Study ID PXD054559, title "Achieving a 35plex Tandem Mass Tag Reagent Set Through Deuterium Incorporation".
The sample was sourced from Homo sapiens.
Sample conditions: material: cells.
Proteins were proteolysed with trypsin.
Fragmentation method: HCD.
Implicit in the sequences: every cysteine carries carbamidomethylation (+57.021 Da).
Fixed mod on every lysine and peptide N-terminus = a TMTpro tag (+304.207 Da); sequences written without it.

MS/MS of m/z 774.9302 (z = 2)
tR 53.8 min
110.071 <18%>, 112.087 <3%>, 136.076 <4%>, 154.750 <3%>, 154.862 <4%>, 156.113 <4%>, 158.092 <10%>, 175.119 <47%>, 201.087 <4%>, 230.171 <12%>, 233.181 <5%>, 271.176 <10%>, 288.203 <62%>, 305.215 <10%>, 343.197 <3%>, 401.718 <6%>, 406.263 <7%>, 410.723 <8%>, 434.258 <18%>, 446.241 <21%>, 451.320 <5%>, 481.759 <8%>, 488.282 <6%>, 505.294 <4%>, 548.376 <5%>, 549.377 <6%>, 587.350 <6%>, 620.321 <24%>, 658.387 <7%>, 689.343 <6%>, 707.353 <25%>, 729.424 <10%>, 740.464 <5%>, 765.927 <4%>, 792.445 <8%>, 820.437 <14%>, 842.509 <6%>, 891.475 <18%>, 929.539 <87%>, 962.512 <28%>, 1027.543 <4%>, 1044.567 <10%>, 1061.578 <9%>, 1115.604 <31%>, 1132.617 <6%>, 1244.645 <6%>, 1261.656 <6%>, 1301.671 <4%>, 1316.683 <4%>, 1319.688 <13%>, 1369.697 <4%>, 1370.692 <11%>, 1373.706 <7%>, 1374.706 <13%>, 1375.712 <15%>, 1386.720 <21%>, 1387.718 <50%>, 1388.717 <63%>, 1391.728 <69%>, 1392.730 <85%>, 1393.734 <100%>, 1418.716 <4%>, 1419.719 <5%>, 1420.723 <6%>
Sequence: EADSIAAVAELR (very high, 99%)
Modifications: only the fixed ones; Chemical formula: C60[13C]7H114N16[15N]2O23; Calculated monoisotopic mass: 1547.8480 Da; Bond coverage: 11 of 11; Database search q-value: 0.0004; Protein match: Ecotropic viral integration site 5 protein homolog (EVI5, O60447); Protein positions: 654-665; Protein's organism: Homo sapiens; Precursor neutral mass: 1547.846 Da
Fragment matches:
ion	m/z
imm R-NH3	112.09
y1-NH3	158.09
y1	175.12
AE internal	201.09
y2-NH3	271.18
y2	288.20
intact tag	305.22
SIAA internal	343.20
a1	406.26
b1	434.26
y4	488.28
b2	505.29
y5	587.35
b3	620.32
y6	658.39
b4-H2O	689.34
b4	707.35
y7	729.42
precursor-H2O^2	765.93
a5	792.45
b5	820.44
y8	842.51
b6	891.48
y9	929.54
b7	962.51
y10-NH3	1027.54
y10	1044.57
b8	1061.58
y11	1115.60
b9	1132.62
b10	1261.66